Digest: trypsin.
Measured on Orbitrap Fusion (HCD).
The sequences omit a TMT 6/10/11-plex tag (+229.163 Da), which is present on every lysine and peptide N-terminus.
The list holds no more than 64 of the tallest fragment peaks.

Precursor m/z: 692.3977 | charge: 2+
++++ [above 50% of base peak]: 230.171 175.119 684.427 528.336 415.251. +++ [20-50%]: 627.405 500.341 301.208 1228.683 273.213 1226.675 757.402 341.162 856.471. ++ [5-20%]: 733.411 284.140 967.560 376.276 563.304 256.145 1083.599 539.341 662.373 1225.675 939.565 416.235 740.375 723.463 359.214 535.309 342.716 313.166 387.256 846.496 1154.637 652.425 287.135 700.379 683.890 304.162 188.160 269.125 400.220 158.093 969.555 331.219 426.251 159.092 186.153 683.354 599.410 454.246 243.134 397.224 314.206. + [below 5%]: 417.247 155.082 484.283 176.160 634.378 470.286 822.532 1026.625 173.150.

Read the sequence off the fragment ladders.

Precursor at m/z 692.3977 and 2+, hence neutral mass 1382.781 Da.

For the y series, read from the C-terminus and start from water plus a proton (19.018):
y1 175.119: +156.101 = R
y2 304.162: +129.043 = E
y3 417.247: +113.085 = L/I
y5 700.379: +283.132 = perhaps P + W (order unknown)
y6 757.402: +57.023 = G
y7 856.471: +99.069 = V
y8 969.555: +113.084 = L/I
y9 1083.599: +114.044 = N
Remainder from the last y ion to MH+: 300.19 = A with the terminal +229.16

b series, reading in from the N-terminus, initial value a proton (1.007):
b1 301.208: +300.201 = A with the terminal +229.16
b2 415.251: +114.043 = N
b3 528.336: +113.085 = L/I
b4 627.405: +99.069 = V
b5 684.427: +57.022 = G
b7 967.560: +283.133 = perhaps P + W (order unknown)
Step from the final b ion to the whole peptide (MH+ - H2O): 398.22 = an open gap

From these steps alone: ANLVG{283.133}LER. Read L as L or I.

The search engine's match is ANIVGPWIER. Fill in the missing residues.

PW accounts for the 283.133 gap (calc. 283.132).
The peptide's calculated mass is 1382.787 Da.

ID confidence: 0.99
Identified fragments: 155.082 (internal GP), 158.093 (y1-NH3), 159.092 (imm W), 175.119 (y1), 230.171 (cleaved tag), 243.134 (internal IE), 256.145 (internal PW-CO), 273.213 (a1), 284.140 (internal PW), 287.135 (y2-NH3), 301.208 (b1), 304.162 (y2), 341.162 (internal GPW), 387.256 (a2), 397.224 (internal PWI), 400.220 (y3-NH3), 415.251 (b2), 417.247 (y3), 454.246 (internal GPWI), 500.341 (a3), 528.336 (b3), 599.410 (a4), 627.405 (b4), 683.354 (y5-NH3), 683.890 (parent-NH3++), 684.427 (b5), 700.379 (y5), 740.375 (y6-NH3), 757.402 (y6), 856.471 (y7), 939.565 (a7), 967.560 (b7), 969.555 (y8), 1083.599 (y9)